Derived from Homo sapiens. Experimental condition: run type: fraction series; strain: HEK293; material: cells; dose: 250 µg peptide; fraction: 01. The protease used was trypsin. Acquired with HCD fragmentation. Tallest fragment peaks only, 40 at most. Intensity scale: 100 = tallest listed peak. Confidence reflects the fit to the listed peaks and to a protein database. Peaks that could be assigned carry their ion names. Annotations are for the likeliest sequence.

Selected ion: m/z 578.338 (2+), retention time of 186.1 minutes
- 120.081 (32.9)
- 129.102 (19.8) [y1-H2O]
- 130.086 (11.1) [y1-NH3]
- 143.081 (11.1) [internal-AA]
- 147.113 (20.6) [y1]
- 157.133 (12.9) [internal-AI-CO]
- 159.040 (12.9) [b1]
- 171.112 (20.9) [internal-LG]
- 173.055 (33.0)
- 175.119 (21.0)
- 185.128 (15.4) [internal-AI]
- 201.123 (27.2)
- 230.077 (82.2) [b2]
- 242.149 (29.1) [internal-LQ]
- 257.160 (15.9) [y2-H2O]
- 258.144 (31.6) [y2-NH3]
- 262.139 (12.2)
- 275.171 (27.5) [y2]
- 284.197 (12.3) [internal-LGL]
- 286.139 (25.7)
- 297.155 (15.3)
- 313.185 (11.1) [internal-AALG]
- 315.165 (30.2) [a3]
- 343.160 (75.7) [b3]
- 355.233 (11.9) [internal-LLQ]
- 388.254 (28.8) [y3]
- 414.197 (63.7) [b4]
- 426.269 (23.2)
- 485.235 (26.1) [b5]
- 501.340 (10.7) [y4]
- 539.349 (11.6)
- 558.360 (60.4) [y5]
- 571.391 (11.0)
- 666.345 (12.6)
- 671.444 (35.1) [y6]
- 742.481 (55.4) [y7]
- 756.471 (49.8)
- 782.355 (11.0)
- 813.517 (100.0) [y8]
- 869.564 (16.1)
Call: [+43.0058]-DAIAALGLLQK (0.99)
Modifications: carbamylation on the N-terminus
Calculated monoisotopic mass: 1154.6659 Da
Explained intensity: 73%
Protein match: CCR4-NOT transcription complex subunit 1 (CNOT1, A5YKK6)
Position in protein: 1654-1664
Species: Homo sapiens
Residues whose order the peaks leave open: none